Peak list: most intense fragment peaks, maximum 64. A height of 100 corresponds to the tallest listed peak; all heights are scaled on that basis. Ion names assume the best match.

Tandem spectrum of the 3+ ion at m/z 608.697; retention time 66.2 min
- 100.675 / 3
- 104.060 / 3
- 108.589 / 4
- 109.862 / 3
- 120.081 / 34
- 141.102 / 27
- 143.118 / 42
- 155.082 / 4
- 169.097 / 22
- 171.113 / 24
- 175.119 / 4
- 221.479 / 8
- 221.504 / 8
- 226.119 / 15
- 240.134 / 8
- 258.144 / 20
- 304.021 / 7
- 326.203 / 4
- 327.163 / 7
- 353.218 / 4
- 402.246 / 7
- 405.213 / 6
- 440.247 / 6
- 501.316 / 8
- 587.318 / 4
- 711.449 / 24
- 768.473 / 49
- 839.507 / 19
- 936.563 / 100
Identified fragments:
120.08  immonium F
141.10  int. PA-CO
143.12  a2
155.08  int. GP
169.10  int. PA
171.11  b2
175.12  y1
226.12  int. PAG
240.13  b3-H2O
258.14  b3
353.22  b4-H2O
402.25  y3
405.21  int. SGLF
440.25  b5-H2O
501.32  y4
711.45  y6
768.47  y7
839.51  y8
936.56  y9
Call: AVSLSGLFIPAGPIVQVR [0.99]
Modifications: none
Formula: C85H142N22O22
Calculated monoisotopic mass: 1823.0669 Da
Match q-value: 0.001
Source protein: Tail-specific protease (prc, P23865)
Taxon: Escherichia coli
Neutral mass: 1823.069 Da
Specificity: one end was not made by the enzyme

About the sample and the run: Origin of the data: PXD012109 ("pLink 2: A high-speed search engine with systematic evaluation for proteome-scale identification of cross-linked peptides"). Organism of origin: Escherichia coli. Sample conditions: material: periplasmic proteins; medium: M9 medium; mixed: unlabeled and 15N-labeled cells; fraction: 7. Digestion protease: trypsin. Fragment spectra were generated by HCD and measured on Q Exactive.